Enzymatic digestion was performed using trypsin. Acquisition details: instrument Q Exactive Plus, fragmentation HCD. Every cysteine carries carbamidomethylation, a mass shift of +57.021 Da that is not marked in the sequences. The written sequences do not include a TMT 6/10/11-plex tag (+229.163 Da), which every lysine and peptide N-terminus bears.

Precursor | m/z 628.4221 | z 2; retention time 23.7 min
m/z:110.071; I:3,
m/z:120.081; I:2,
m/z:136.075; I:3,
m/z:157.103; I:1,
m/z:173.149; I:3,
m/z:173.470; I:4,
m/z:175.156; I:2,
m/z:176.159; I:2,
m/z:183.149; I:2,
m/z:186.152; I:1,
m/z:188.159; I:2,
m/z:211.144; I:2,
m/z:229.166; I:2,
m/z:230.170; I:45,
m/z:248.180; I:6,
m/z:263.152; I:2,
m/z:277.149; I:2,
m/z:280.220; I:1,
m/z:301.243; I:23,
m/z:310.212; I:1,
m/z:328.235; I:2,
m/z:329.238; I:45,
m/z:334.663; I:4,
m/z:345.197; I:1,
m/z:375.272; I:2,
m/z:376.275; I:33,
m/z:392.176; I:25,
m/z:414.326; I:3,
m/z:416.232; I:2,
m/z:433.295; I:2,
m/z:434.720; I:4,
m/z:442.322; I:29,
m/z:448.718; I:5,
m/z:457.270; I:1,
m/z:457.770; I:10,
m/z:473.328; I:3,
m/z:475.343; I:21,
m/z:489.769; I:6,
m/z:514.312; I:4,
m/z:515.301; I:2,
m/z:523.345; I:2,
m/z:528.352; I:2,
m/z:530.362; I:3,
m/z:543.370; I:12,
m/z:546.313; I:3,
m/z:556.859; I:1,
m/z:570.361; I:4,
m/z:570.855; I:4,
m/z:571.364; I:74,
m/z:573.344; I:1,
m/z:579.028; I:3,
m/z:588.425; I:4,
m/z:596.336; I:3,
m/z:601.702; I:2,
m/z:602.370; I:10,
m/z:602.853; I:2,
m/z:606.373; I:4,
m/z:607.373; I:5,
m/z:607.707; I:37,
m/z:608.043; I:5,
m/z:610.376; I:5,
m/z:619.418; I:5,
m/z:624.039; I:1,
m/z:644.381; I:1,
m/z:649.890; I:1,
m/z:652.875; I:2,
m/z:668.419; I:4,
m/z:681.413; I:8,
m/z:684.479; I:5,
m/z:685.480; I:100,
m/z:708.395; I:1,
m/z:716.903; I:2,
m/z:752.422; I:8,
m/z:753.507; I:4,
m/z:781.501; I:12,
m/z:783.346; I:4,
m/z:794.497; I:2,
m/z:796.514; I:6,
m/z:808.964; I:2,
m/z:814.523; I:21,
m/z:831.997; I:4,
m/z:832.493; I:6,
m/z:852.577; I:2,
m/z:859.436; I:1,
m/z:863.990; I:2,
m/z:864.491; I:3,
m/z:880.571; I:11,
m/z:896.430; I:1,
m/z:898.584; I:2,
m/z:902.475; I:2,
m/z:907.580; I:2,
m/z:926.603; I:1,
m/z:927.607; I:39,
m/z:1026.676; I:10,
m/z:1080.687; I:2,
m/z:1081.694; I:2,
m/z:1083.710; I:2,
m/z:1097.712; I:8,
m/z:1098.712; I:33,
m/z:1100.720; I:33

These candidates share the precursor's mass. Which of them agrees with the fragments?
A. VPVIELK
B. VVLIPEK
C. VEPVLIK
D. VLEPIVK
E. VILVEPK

D, sequence VLEPIVK. Matched b and y fragment ions: 4 for A, 5 for B, 4 for C, 12 for D and 8 for E.

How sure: 0.99
Peak labels: y4+ (685.480), b3+ (571.364), cleaved tag (230.170), b1+ (329.238), y6+ (927.607), y1+ (376.275), b2+ (442.322), a1+ (301.243), y5+ (814.523), y2+ (475.343), a3+ (543.370), b5+ (781.501), b6+ (880.571), y5-H2O+ (796.514), parent-H2O++ (619.418), b4+ (668.419), y3+ (588.425), a5+ (753.507), a2+ (414.326), a6+ (852.577), internal PI (211.144), internal PI-CO (183.149), internal PIV (310.212)
Probable co-eluting peptide: KM(+15.99)EDLIASFK (3+, m/z 629.04): y2+ (523.345), y3+ (610.376), y4+ (681.413), y5+ (794.497), y6+ (907.580)